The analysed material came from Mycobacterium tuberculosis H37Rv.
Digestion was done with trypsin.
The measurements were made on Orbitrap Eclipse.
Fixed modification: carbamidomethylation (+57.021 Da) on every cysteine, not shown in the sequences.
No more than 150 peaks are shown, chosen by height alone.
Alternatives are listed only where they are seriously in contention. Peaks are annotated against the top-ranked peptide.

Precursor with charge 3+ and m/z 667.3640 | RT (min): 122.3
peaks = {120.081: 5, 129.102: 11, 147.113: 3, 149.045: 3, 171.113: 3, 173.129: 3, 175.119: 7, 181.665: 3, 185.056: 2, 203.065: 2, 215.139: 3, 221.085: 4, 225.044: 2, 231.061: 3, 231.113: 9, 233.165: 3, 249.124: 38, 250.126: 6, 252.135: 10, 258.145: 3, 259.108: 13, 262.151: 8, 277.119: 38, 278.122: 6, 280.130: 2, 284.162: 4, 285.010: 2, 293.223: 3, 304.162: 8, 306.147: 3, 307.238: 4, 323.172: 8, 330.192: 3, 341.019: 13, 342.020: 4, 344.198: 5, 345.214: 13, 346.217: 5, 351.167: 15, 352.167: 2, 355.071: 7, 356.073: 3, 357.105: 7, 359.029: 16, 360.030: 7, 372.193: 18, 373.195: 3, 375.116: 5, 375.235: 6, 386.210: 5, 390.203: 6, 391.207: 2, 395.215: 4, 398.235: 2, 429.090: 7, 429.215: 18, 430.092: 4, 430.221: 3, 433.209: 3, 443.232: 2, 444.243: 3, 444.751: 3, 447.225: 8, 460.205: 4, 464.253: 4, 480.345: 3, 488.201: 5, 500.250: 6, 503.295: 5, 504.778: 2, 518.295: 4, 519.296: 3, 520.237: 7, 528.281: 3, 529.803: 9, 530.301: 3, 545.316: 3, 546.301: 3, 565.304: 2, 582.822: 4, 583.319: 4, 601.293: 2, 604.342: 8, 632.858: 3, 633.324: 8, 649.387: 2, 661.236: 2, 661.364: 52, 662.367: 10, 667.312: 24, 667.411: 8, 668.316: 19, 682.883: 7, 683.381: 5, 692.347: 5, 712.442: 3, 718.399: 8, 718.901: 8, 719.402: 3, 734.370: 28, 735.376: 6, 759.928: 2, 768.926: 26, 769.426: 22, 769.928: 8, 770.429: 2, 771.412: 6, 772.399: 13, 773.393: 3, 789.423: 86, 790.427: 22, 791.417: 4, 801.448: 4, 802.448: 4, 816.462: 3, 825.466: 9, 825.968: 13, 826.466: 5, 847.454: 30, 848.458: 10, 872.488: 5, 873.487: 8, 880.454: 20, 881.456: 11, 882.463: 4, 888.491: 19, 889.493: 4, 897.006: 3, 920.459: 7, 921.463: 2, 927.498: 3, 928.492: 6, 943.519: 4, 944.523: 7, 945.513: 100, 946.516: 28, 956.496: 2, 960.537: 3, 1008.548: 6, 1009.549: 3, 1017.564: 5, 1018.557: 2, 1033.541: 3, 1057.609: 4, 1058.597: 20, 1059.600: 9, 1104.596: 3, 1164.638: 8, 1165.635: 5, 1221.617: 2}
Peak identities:
175.119	y(1)
262.151	y(2)
880.454	y(8)
1008.548	y(9)
504.778	y(9)(2+)
1164.638	y(11)
582.822	y(11)(2+)
682.883	y(13)(2+)
718.399	y(14)(2+)
768.926	y(15)(2+)
825.466	y(16)(2+)
280.130	b(3)
351.167	b(4)
464.253	b(5)
565.304	b(6)
816.462	y(16)-H2O(2+)
447.225	b(5)-NH3
252.135	a(3)
323.172	a(4)
661.364	precursor-H2O(3+)
258.145	internal-TVG
520.237	internal-PTYGT
583.319	y(11)(2+) M+1
683.381	y(13)(2+) M+1
718.901	y(14)(2+) M+1
719.402	y(14)(2+) M+2
769.426	y(15)(2+) M+1
769.928	y(15)(2+) M+2
770.429	y(15)(2+) M+3
825.968	y(16)(2+) M+1
826.466	y(16)(2+) M+2
881.456	y(8) M+1
882.463	y(8) M+2
1009.549	y(9) M+1
1165.635	y(11) M+1
Putative peptide: (-17.03)-QPAALTATVGVKPTYGTVSR (90%)
PTMs: cyclisation to pyroglutamate on the N-terminus
Elemental formula: C89H146N24O28
Monoisotopic mass: 1999.0738 Da
Error: -1.8 ppm
Intensity explained: 24%
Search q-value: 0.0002
Protein match: Glutamyl-tRNA(Gln) amidotransferase subunit A (gatA, P9WQA1)
Protein positions: 183-202
Organism: Mycobacterium tuberculosis
Measured neutral mass: 1999.070 Da
Residues the ladder does not order: Q1-A3, T8-V9, G10-V11, P13-V18
Further peaks fit a co-eluting peptide: EFIGVQGTQLSR [z=2] - b(2) 277.119, y(3) 375.235, b(3) 390.203, y(4) 503.295, y(5) 604.342, y(7) 789.423, y(8) 888.491, y(9) 945.513, y(10) 1058.597